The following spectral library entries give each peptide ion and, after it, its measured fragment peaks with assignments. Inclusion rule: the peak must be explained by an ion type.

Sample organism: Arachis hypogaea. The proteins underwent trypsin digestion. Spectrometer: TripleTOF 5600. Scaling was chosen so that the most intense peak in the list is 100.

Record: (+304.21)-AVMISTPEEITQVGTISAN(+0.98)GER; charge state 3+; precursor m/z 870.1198
175.117[34] [y1] 199.106[11] [int. TP] 227.102[42] [int. PE] 230.112[22] [int. TQ]
259.091[84] [int. EE] 304.164[10] [y2] 361.182[100] [y3] 376.245[50] [b1]
447.329[8] [a2] 458.200[9] [y4-H2O] 459.181[15] [y4-NH3] 475.310[48] [b2]
476.211[29] [y4] 547.243[15] [y5] 578.369[12] [a3] 606.360[55] [b3]
634.278[38] [y6] 719.438[58] [b4] 747.358[13] [y7] 788.454[19] [b5-H2O]
806.482[21] [b5] 848.396[18] [y8] 889.501[15] [b6-H2O] 905.424[69] [y9]
907.519[25] [b6] 987.487[8] [y10-NH3] 1004.501[26] [y10] 1133.624[7] [b8]
1233.600[9] [y12] 1262.674[28] [b9] 1375.758[11] [b10]
Match confidence: 0.99

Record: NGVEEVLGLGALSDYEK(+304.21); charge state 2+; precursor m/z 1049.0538
172.073[21] [b2] 271.138[35] [b3] 358.156[32] [int. VEE] 383.156[19] [b4-NH3]
451.307[64] [y1] 501.230[22] [a5] 512.201[42] [b5-NH3] 529.218[50] [b5]
580.348[20] [y2] 611.279[32] [b6-NH3] 628.286[47] [b6] 741.381[25] [b7]
743.404[40] [y3] 780.379[18] [b8-H2O] 781.364[28] [b8-NH3] 798.383[25] [b8]
858.439[35] [y4] 945.492[82] [y5] 950.501[18] [b10-H2O] 968.514[24] [b10]
1040.542[32] [precursor-NH3²⁺] 1058.559[49] [y6] 1129.604[57] [y7] 1152.601[19] [b12]
1186.617[96] [y8] 1299.721[26] [y9] 1338.733[21] [y10-H2O] 1356.720[25] [y10]
1469.804[100] [y11]
Match confidence: 0.99